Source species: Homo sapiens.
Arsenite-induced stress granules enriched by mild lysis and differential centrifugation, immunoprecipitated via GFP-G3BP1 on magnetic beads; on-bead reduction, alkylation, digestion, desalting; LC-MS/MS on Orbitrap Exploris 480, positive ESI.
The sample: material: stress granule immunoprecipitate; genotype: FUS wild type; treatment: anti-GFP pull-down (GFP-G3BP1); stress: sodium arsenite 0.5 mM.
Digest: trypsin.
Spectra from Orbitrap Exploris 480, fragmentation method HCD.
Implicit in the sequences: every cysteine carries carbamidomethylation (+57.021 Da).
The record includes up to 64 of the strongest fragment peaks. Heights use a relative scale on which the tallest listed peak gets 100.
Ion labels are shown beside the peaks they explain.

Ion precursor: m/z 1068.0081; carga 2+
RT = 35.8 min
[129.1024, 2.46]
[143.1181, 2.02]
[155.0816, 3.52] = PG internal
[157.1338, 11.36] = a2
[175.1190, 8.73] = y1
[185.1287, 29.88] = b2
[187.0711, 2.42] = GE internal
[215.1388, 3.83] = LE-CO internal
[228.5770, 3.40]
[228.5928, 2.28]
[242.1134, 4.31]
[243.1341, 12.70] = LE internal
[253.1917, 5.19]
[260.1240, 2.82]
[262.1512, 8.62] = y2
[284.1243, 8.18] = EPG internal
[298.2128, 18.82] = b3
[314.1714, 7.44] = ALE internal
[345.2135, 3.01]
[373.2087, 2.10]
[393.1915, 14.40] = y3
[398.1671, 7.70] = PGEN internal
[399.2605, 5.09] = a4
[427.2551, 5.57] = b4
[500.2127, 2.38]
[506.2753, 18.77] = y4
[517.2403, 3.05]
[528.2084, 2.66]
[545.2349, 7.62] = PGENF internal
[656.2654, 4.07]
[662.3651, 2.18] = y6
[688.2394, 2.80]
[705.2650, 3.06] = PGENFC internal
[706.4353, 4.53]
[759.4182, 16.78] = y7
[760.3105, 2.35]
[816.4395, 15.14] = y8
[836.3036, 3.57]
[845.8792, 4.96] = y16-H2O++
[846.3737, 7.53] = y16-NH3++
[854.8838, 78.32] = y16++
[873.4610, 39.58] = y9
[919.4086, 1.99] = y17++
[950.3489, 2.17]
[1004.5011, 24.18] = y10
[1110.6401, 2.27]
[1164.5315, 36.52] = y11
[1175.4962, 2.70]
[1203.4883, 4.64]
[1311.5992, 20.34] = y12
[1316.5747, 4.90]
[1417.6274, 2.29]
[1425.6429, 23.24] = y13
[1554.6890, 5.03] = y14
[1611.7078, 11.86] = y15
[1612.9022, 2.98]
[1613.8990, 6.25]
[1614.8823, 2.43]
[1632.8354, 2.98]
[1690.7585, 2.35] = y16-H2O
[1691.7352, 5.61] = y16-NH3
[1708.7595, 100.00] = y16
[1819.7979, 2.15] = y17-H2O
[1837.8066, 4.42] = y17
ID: LALEPGENFCMGGPGVIMSR (99%)
Modified residues: only the fixed ones
Theoretical neutral mass: 2134.0010 Da
Cleavages seen: 17 of 19
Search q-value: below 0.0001
Source protein: Chondroitin sulfate synthase 1 (CHSY1, Q86X52)
Protein's organism: Homo sapiens
Neutral mass: 2134.002 Da